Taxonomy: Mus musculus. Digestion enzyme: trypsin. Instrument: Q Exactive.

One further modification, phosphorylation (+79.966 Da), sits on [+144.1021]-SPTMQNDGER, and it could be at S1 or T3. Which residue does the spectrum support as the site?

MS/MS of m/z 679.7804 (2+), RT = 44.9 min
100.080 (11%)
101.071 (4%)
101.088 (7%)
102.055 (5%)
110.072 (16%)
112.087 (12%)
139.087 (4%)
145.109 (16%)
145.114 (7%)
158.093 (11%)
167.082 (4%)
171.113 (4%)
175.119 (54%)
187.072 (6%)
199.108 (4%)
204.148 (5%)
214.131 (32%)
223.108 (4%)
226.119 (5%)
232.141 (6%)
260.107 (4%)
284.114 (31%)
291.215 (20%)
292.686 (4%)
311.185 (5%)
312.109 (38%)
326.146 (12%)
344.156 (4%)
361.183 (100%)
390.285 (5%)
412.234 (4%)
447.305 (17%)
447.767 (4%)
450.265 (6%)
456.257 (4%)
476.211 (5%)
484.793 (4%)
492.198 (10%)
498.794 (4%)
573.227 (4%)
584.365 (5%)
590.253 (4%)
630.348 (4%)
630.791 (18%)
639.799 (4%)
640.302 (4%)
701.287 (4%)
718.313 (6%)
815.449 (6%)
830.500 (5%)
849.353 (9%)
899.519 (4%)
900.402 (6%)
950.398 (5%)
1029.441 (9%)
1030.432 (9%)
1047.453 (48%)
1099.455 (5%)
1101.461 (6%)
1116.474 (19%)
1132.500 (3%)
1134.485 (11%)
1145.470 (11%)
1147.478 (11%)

It is on S1, making the peptide [+144.1021]-S[+79.9663]PTMQNDGER. Evidence: b1 at 312.109, y8 at 950.398 and y9 at 1047.453. Fits S1. Does not fit T3.

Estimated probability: 99%
Peaks accounted for: {"immonium Q": 101.07, "immonium E": 102.06, "immonium R-NH3": 112.09, "intact tag": 145.11, "y1-NH3": 158.09, "PT-CO internal": 171.11, "y1": 175.12, "GE internal": 187.07, "PT internal": 199.11, "MQ internal": 260.11, "a1": 284.11, "b2-H3PO4": 311.19, "b1": 312.11, "y3-NH3": 344.16, "y3": 361.18, "b3-H3PO4": 412.23, "y4": 476.21, "b3-H2O": 492.20, "y5-NH3": 573.23, "y5": 590.25, "p-H3PO4^2+": 630.79, "y6-NH3": 701.29, "y6": 718.31, "y7": 849.35, "b7-H3PO4": 900.40, "y8": 950.40, "y9-H2O": 1029.44, "y9-NH3": 1030.43, "y9": 1047.45}